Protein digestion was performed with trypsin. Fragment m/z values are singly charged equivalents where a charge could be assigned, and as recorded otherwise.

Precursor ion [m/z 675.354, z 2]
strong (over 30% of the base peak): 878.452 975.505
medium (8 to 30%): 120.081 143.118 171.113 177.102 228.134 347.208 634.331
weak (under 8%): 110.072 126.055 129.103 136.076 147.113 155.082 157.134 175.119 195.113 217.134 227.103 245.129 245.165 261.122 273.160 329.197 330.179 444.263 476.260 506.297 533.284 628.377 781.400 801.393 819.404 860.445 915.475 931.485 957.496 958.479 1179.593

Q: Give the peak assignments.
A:
| m/z | ion |
|---|---|
| 175.119 | y1 |
| 476.260 | y4 |
| 533.284 | y5 |
| 634.331 | y6 |
| 781.400 | y7 |
| 878.452 | y8 |
| 975.505 | y9 |
| 1179.593 | y11 |
| 171.113 | b2 |
| 228.134 | b3 |
| 860.445 | y8-H2O |
| 957.496 | y9-H2O |
| 958.479 | y9-NH3 |
| 143.118 | a2 |
| 155.082 | internal GP |
| 195.113 | internal PP |
| 217.134 | internal FP-CO |
| 245.129 | internal FP |
| 120.081 | imm(F) |

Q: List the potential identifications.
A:
* GLGFPPFTGGPFR | almost certain

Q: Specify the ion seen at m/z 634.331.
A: At m/z 634.331: y6, corresponding to the last 6 residues (TGGPFR), charge 1+.

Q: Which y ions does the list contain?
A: y1, y4, y5, y6, y7, y8, y9 and y11.

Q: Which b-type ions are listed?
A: b2 and b3.